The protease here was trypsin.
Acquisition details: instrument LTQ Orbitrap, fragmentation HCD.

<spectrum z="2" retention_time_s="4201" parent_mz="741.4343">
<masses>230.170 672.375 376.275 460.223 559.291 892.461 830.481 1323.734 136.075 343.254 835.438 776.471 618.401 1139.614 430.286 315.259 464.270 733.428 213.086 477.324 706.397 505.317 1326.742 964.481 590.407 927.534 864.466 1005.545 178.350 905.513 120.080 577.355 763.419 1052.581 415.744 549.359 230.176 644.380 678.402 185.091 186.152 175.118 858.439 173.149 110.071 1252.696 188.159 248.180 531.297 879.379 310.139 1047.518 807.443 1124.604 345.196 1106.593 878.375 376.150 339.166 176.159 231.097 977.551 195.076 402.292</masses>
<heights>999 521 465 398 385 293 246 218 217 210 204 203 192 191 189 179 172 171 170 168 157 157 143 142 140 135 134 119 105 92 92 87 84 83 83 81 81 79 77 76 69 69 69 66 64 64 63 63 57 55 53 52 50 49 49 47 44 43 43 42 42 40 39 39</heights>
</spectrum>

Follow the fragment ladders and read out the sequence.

Precursor: m/z 741.4343; charge: 2+; neutral mass: 1480.854 Da.

Reading from the C-terminal end, the y series starts at water plus a proton (19.018):
y1 376.275: +357.257 = K(+229.16)
y2 477.324: +101.049 = T
y3 590.407: +113.083 = L/I
y ion 776.471: +186.064 = a mass that would fit W, or A + D, or E + G
y ion 905.513: +129.042 = E
y ion 1052.581: +147.068 = F
y ion 1139.614: +87.033 = S
How far from the last y ion to MH+? 342.25 = L/I with the terminal +229.16

The b ladder begins at 1.007 (a proton) and is read from the N-terminus:
b1 343.254: +342.247 = L/I with the terminal +229.16
b2 430.286: +87.032 = S
b3 577.355: +147.069 = F
b4 706.397: +129.042 = E
b5 763.419: +57.022 = G
b6 892.461: +129.042 = E
b7 1005.545: +113.084 = L/I
b8 1106.593: +101.048 = T
Subtracting water and the last b ion from MH+: 357.26 = K(+229.16)

The matched peptide reads (+229.16)-LSFEGELTK(+229.16) and has a calculated mass of 1480.854 Da. The masses do not tell L from I, so that choice is not read from the ladders.

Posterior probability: 99%
Matched peaks:
- imm F, 120.080
- intact tag, 230.170
- a1, 315.259
- b1, 343.254
- y1, 376.275
- a2, 402.292
- b2, 430.286
- y2, 477.324
- a3, 549.359
- b3, 577.355
- y3, 590.407
- a4, 678.402
- b4, 706.397
- b5, 763.419
- y5, 776.471
- a6, 864.466
- b6, 892.461
- y6, 905.513
- a7, 977.551
- b7, 1005.545
- y7, 1052.581
- b8, 1106.593
- y8, 1139.614